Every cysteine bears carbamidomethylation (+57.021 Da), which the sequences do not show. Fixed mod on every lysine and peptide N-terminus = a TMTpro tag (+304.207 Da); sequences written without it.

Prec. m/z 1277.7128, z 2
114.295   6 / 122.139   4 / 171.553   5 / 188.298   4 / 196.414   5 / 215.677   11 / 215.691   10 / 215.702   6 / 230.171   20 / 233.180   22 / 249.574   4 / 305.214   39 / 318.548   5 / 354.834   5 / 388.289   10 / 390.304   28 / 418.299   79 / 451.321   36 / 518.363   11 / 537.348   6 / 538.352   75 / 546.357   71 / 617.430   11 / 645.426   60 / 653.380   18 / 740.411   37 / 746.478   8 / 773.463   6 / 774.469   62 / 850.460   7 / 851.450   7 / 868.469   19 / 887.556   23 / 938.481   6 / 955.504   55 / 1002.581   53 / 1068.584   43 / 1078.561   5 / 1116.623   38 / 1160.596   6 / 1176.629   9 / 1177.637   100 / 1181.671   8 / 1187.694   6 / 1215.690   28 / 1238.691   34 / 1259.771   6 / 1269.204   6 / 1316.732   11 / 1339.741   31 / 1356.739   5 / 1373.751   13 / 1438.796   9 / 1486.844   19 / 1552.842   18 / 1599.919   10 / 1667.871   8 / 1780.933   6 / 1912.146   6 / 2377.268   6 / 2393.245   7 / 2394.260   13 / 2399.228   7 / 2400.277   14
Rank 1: LQVELDNVTGLLSQSDSK, confident
Modified residues: only the fixed ones
Formula: C98[13C]14H190N24[15N]4O38
Bonds covered: 17 of 17
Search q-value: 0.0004
From protein: Myosin-9 (MYH9, P35579)
Residues: 1278-1295
Taxon: Homo sapiens
Precursor neutral mass: 2553.411 Da
Order not shown by the fragments: none
Ions assigned: 305.214 -> intact tag, 390.304 -> a1, 418.299 -> b1, 451.321 -> y1, 518.363 -> a2, 538.352 -> y2, 546.357 -> b2, 617.430 -> a3, 645.426 -> b3, 653.380 -> y3, 740.411 -> y4, 746.478 -> a4, 774.469 -> b4, 850.460 -> y5-H2O, 851.450 -> y5-NH3, 868.469 -> y5, 887.556 -> b5, 938.481 -> y6-NH3, 955.504 -> y6, 1002.581 -> b6, 1068.584 -> y7, 1116.623 -> b7, 1181.671 -> y8, 1187.694 -> a8, 1215.690 -> b8, 1238.691 -> y9, 1269.204 -> precursor-NH3(2+), 1316.732 -> b9, 1339.741 -> y10, 1356.739 -> b10-NH3, 1373.751 -> b10, 1438.796 -> y11, 1486.844 -> b11, 1552.842 -> y12, 1599.919 -> b12, 1667.871 -> y13

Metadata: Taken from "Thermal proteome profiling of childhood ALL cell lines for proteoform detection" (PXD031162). The sample comes from Homo sapiens. The sample: material: cells; health: childhood B cell precursor acute lymphoblastic leukemia; extract: soluble protein after heat treatment; fraction: 56. The sample was digested using trypsin. The measurements used Q Exactive HF as the mass spectrometer and HCD for fragmentation.